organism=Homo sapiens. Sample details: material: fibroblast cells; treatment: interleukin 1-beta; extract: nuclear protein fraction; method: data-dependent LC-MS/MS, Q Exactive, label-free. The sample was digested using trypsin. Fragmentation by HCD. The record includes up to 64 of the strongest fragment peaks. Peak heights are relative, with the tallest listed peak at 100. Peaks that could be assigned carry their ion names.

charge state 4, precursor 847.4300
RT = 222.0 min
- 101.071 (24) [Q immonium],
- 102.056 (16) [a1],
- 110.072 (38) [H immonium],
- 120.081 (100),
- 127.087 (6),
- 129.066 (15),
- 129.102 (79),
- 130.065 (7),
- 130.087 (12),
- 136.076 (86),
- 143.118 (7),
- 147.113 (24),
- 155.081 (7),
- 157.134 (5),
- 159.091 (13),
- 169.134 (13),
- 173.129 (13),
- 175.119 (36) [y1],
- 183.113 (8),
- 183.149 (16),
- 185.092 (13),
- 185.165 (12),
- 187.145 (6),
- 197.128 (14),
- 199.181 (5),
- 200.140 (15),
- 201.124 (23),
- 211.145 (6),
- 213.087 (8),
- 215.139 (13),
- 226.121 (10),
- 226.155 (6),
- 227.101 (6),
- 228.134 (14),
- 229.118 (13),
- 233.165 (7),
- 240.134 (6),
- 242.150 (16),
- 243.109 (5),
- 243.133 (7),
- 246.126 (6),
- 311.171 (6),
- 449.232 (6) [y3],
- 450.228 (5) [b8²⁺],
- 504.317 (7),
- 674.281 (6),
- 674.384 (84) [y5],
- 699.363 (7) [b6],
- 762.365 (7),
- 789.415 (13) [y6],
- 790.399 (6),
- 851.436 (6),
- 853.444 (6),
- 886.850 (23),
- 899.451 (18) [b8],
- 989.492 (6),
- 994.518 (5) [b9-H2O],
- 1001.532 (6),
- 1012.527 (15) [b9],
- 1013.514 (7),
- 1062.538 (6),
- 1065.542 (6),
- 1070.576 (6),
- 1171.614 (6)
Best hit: EAQKELEALIQNLDNVVEDSM(ox)LVDPKHHR
Est. probability: 90%
Next best: none close
Formula: C144H236N42O50S | Theoretical neutral mass: 3385.6936 Da | Error: -0.8 ppm | Bond coverage: 7 of 28 | Protein match: Vigilin (HDLBP, Q00341) | Residues: 785-813 | Precursor neutral mass: 3385.691 Da | Residues whose order the peaks leave open: E1-L6, E7-A8, I10-V23, P25-K26